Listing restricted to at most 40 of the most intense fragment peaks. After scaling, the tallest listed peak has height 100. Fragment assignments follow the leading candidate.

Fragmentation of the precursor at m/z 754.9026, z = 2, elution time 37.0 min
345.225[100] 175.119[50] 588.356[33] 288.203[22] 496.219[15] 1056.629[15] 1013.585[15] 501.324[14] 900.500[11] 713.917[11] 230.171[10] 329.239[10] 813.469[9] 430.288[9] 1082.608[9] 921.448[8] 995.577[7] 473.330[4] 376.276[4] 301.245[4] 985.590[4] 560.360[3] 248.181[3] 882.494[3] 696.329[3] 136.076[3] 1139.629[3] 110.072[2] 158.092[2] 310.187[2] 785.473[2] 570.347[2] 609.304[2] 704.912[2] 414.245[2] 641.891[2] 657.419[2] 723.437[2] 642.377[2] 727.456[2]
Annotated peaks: 175.119: y_1 +R, 288.203: y_2 +L, 345.225: y_3 +G, 496.219: y_4 +C[Trioxidation], 609.304: y_5 +L, 696.329: y_6 +S, 921.448: y_8 +PQ, 329.239: b_1 +[TMT6plex]-V, 430.288: b_2 +T, 501.324: b_3 +A, 588.356: b_4 +S, 813.469: b_6 +PQ, 900.500: b_7 +S, 1013.585: b_8 +L, 158.092: y_1-NH3, 570.347: b_4-H2O, 882.494: b_7-H2O, 995.577: b_8-H2O, 301.245: a_1, 473.330: a_3, 560.360: a_4, 785.473: a_6, 985.590: a_8, 230.171: tag ion
Suggested sequence: [TMT6plex]-VTASPQSLC[Trioxidation]GLR, probable, 90%
PTMs: a TMT 6/10/11-plex tag on the N-terminus and trioxidation on C9; Elemental formula: C59[13C]4H110N17[15N]O22S; Precursor mass error: +2.6 ppm; Bond coverage: 10 of 11; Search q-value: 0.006; Measured neutral mass: 1507.791 Da; Stretches of unproven order: P5-Q6

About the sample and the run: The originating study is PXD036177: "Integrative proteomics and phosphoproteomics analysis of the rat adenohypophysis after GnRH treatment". Sample source (organism): Rattus norvegicus. The sample: material: adenohypophysis; multiplexed conditions: negative control and GnRH (gonadorelin) treated. The protease here was trypsin. Acquired on Q Exactive HF with HCD.